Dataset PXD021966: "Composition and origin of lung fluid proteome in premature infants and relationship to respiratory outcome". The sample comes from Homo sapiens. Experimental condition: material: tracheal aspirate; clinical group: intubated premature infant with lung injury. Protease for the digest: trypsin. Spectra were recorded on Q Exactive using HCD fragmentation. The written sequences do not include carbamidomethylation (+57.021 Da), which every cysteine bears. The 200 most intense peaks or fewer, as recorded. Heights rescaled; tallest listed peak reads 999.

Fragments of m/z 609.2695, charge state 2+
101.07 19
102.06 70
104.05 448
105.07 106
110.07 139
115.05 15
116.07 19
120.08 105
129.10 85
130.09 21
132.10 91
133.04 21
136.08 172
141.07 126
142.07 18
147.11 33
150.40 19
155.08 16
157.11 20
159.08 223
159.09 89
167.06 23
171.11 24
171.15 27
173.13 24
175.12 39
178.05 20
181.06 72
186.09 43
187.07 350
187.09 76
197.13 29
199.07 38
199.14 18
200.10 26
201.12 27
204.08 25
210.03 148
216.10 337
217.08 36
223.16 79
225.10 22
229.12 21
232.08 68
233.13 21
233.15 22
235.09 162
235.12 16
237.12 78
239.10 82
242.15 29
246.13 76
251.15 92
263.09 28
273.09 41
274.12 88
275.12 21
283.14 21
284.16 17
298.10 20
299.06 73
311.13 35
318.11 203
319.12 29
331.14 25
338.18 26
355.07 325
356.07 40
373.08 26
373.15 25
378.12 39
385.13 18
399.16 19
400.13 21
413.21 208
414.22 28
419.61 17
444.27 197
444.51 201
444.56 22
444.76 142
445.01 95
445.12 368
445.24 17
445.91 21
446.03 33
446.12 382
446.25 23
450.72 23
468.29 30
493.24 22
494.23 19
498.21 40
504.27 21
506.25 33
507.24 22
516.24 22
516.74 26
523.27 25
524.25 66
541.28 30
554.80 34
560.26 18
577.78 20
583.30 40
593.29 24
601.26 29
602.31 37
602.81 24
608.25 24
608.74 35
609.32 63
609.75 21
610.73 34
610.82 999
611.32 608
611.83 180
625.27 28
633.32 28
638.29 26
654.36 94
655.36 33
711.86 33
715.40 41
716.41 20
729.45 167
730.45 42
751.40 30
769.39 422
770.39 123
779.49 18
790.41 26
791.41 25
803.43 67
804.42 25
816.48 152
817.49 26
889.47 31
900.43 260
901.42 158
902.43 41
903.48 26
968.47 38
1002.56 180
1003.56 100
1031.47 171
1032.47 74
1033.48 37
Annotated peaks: 132.10 -> y1 +L, 413.21 -> y4 +HGS, 541.28 -> y5 +Q, 654.36 -> y6 +L, 769.39 -> y7 +D, 900.43 -> y8 +M, 450.72 -> y8 2+, 1031.47 -> y9 +M, 516.24 -> y9 2+, 187.07 -> b2 +GE, 318.11 -> b3 +M, 201.12 -> y2-H2O, 523.27 -> y5-H2O, 524.25 -> y5-NH3, 159.08 -> a2, 378.12 -> int(MMD), 101.07 -> Q immonium, 102.06 -> E immonium, 104.05 -> M immonium, 110.07 -> H immonium, 319.12 -> b3 13C, 414.22 -> y4 13C, 516.74 -> y9 2+ 13C, 655.36 -> y6 13C, 770.39 -> y7 13C, 901.42 -> y8 13C, 902.43 -> y8 13C2, 1032.47 -> y9 13C, 1033.48 -> y9 13C2
Likeliest peptide: GEMMDLQHGSL
ID confidence: high
Alternatives: n/a
Monoisotopic mass: 1216.5216 Da | Precursor mass error: +2.3 ppm | Explained intensity: 29% | Backbone bonds with an ion: 7 of 10 | Residues the ladder does not order: G1-E2, H8-S10